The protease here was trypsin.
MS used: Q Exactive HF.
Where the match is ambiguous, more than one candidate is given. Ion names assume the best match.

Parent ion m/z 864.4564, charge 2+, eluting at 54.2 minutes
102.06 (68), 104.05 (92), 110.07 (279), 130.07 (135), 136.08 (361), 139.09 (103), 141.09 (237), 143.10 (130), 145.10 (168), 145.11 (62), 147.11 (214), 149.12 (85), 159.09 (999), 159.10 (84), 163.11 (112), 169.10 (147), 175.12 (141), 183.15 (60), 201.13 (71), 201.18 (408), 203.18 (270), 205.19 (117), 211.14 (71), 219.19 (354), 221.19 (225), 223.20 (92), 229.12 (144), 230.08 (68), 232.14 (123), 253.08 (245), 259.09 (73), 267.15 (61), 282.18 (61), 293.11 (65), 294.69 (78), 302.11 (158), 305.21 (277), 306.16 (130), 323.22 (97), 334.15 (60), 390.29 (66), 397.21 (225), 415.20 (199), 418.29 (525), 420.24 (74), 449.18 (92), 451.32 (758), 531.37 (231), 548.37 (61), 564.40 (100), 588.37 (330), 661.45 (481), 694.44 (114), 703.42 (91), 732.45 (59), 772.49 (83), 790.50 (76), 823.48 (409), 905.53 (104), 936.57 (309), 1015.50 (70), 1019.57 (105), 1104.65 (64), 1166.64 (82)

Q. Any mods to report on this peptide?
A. Yes, it is modified: an iTRAQ 8-plex tag on K11.

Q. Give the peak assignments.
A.
  451.32 y1
  564.40 y2
  661.45 y3
  790.50 y4
  905.53 y5
  1019.57 y6
  1166.64 y7
  229.12 b2
  415.20 b3
  772.49 y4-H2O
  201.13 a2
  449.18 int. DWF
  102.06 imm. E
  159.09 imm. W

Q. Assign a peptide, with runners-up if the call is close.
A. IDWFFNDEPLK[+304.2054] (confidence 99%)